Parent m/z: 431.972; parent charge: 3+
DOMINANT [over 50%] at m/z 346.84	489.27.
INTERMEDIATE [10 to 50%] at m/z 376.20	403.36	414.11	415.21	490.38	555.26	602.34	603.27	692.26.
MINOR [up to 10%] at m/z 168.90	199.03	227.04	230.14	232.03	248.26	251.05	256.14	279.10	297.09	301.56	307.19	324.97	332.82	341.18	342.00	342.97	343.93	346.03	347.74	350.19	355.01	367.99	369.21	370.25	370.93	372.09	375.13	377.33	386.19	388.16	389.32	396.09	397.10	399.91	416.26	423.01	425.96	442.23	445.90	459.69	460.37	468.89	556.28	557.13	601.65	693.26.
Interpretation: [TMT6plex]-VLLHLLK[TMT6plex] 90%; alternatively [TMT6plex]-VILHLLK[TMT6plex] 5%
Theoretical neutral mass: 1292.8950 Da; Precursor neutral mass: 1292.894 Da
Fragment ions for the leading candidate: y1 (376.20); y2 (489.27); y3 (602.34); y4(2+) (370.25); b2 (442.23); b3 (555.26); b4 (692.26); b4(2+) (346.84); b5(2+) (403.36); b6(2+) (459.69); a2 (414.11); y1+i (377.33); y2+i (490.38); b3+i (556.28); y3+i (603.27); b4+i (693.26)

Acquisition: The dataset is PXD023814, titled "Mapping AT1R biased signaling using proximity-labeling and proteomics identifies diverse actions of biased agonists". The analysed material came from Homo sapiens. Digestion protease: trypsin. Fragmentation type: CID. Expect fragment mass errors of up to 0.5 m/z.